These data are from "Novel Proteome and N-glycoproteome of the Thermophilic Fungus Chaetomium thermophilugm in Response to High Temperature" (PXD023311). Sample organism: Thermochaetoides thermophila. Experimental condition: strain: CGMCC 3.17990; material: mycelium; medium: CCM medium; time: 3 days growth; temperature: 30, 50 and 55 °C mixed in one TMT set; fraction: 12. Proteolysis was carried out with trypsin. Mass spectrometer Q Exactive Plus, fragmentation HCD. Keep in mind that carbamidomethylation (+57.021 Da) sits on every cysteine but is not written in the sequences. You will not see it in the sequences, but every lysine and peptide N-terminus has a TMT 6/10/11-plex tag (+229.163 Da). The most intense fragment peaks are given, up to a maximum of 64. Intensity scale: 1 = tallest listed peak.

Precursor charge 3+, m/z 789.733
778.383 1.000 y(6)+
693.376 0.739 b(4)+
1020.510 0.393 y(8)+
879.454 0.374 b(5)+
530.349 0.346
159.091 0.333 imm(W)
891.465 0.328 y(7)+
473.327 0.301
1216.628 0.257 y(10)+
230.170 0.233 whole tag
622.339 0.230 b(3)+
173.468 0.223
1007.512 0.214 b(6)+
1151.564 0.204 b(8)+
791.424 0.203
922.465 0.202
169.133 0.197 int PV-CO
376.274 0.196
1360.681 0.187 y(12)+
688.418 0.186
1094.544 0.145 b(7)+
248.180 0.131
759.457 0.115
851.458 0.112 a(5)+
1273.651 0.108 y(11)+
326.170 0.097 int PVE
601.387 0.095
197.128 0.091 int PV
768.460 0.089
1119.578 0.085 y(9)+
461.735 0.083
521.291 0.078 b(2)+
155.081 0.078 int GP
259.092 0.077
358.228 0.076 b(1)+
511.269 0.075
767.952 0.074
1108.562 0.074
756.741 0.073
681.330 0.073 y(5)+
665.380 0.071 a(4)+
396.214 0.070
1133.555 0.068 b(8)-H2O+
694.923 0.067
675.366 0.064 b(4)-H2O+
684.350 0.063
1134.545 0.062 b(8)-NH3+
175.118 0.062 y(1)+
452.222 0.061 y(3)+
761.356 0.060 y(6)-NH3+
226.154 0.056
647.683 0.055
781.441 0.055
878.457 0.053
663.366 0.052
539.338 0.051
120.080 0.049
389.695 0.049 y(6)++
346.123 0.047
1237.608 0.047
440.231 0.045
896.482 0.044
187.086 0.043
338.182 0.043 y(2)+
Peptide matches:
- QYTAWQSGPVELPTQNYR (99%)
Modifications: only the fixed ones
Chemical formula: C104[13C]4H160N27[15N]O32
Bonds covered: 16 of 17
Species: Chaetomium thermophilum
Neutral mass: 2366.177 Da